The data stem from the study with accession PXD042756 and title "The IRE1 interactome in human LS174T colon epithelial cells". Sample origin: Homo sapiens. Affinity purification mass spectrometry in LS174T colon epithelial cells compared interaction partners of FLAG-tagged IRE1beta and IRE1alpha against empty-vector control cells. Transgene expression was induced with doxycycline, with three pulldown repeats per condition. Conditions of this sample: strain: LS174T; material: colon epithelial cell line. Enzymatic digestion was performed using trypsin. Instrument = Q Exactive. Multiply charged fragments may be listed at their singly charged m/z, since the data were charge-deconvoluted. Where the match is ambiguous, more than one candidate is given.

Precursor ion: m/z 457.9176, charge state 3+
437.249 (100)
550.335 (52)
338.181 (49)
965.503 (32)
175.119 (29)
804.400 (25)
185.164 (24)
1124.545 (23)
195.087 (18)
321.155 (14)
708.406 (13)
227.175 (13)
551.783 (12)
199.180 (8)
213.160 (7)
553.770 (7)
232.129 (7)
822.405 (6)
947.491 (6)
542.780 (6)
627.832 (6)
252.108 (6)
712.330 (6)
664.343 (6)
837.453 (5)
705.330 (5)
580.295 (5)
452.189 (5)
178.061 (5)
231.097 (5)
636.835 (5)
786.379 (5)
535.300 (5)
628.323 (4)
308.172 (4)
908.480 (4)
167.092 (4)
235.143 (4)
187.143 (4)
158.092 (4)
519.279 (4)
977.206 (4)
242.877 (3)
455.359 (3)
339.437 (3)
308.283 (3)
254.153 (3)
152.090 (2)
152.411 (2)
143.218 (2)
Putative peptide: VLGHGAEGTIVYR (prob. 99%)
Modified residues: none | Precursor mass error: +0.2 ppm | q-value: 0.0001 | Protein: Serine/threonine-protein kinase/endoribonuclease IRE1 (ERN1, O75460) | Peptide ends: one end was not made by the enzyme | Stretches of unproven order: G8-T9
Fragment annotation:
158.092 → y1-NH3
167.092 → int GH-CO
175.119 → y1
185.164 → a2
195.087 → int GH
213.160 → b2
252.108 → int GHG
308.172 → int LGH
321.155 → y2-NH3
338.181 → y2
437.249 → y3
535.300 → b6
542.780 → y10-H2O²⁺
550.335 → y4
551.783 → y10²⁺
580.295 → y11²⁺
627.832 → y12-H2O²⁺
628.323 → y12-NH3²⁺
636.835 → y12²⁺
664.343 → b7
708.406 → y6
804.400 → b9-H2O
822.405 → b9
837.453 → y7
908.480 → y8
947.491 → y9-H2O
965.503 → y9